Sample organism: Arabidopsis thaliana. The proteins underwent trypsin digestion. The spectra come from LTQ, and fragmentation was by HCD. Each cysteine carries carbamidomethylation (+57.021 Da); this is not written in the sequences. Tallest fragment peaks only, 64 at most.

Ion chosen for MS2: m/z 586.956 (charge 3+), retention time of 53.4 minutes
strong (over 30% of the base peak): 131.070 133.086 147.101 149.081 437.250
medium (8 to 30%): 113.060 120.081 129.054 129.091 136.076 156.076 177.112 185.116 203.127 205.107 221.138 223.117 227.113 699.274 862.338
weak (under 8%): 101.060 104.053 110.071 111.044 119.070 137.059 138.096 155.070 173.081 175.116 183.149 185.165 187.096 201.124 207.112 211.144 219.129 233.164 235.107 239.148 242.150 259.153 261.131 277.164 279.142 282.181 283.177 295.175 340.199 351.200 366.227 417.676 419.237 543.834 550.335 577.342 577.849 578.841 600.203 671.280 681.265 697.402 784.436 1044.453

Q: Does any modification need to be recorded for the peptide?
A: Negative.

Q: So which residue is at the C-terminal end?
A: Histidine, H.

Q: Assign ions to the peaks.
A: 437.25 [y4] | 136.08 [imm. Y] | 120.08 [imm. F] | 156.08 [y1] | 227.11 [y2] | 699.27 [b6] | 862.34 [b7] | 110.07 [imm. H] | 550.34 [y5] | 282.18 [PLA internal] | 784.44 [y7] | 219.13 [y4++] | 600.20 [b5] | 1044.45 [b9-H2O] | 671.28 [a6] | 697.40 [y6] | 104.05 [imm. M] | 340.20 [y3] | 419.24 [y4-H2O] | 681.27 [b6-H2O]

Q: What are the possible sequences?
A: MTHDDVYLSFLPLAH (secure)